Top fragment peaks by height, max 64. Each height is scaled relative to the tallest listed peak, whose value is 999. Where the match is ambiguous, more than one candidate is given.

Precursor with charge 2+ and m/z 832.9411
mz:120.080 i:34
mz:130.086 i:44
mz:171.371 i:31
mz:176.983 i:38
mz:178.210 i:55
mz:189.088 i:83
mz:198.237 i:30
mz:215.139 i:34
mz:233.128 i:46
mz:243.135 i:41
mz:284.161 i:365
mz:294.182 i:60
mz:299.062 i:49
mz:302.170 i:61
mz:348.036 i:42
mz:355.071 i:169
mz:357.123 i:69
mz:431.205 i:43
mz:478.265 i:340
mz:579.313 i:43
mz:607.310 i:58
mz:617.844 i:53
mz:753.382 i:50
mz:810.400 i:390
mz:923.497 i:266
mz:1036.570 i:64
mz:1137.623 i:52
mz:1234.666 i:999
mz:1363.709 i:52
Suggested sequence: STIEPTLLGSSTPYAK
Estimated confidence: confident, 99%
Elemental formula: C74H121N17O26
Calculated monoisotopic mass: 1663.8669 Da
Error: +0.5 ppm
Intensity explained: 80%
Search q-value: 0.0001
Measured neutral mass: 1663.868 Da
Order not shown by the fragments: S1-T2, P13-K16
Labelled peaks: 478.265: y4 | 579.313: y5 | 753.382: y7 | 810.400: y8 | 923.497: y9 | 1036.570: y10 | 1137.623: y11 | 1234.666: y12 | 617.844: y12++ | 1363.709: y13 | 189.088: b2 | 302.170: b3 | 130.086: y1-NH3 | 284.161: b3-H2O | 215.139: int TI | 243.135: int IE

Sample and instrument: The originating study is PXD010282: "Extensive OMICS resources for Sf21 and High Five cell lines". The study's record names Spodoptera frugiperda and Trichoplusia ni. Sample conditions: strain: High Five; material: cells; extract: tryptic peptides, high pH reversed-phase prefractionated; method: MaxQuant Andromeda peak list, HCD FTMS. Proteins were proteolysed with trypsin. These are deconvoluted peaks, so an ion of higher charge, the precursor included, can appear at its 1+ m/z.